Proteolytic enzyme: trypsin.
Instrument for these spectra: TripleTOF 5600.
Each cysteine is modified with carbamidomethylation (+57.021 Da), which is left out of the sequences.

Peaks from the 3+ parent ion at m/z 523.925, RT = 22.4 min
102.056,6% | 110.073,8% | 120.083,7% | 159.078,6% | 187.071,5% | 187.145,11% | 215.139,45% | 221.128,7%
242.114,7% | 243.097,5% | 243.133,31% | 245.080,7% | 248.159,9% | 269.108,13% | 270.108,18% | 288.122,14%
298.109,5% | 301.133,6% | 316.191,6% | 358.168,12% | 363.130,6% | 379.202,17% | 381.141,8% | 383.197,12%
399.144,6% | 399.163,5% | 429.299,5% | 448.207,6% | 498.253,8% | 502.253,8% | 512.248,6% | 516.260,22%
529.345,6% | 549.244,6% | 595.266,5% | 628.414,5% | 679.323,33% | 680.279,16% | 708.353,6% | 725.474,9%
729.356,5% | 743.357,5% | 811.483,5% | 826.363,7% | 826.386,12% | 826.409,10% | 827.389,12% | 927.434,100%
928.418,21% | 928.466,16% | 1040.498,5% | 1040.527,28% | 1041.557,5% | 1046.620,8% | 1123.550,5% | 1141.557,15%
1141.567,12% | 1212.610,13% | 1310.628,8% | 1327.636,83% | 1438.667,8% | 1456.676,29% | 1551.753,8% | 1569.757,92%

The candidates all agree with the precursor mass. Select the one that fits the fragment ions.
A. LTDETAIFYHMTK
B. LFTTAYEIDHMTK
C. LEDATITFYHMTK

C: LEDATITFYHMTK. b and y ions matched: 7 for A, 5 for B and 13 for C.

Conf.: very high, 99%
Peak annotations: 102.056 = imm E; 110.073 = imm H; 120.083 = imm F; 159.078 = int(DA-CO); 187.071 = int(DA); 215.139 = a2; 243.133 = b2; 248.159 = y2; 269.108 = int(HM); 358.168 = b3; 379.202 = y3; 498.253 = y4-H2O; 512.248 = y8-NH3++; 516.260 = y4; 549.244 = int(TFYH); 679.323 = y5; 826.386 = y6; 827.389 = y6 isotope; 927.434 = y7; 1040.527 = y8; 1123.550 = y9-H2O; 1141.567 = y9; 1212.610 = y10; 1310.628 = y11-NH3; 1327.636 = y11; 1438.667 = y12-H2O; 1456.676 = y12; 1569.757 = prec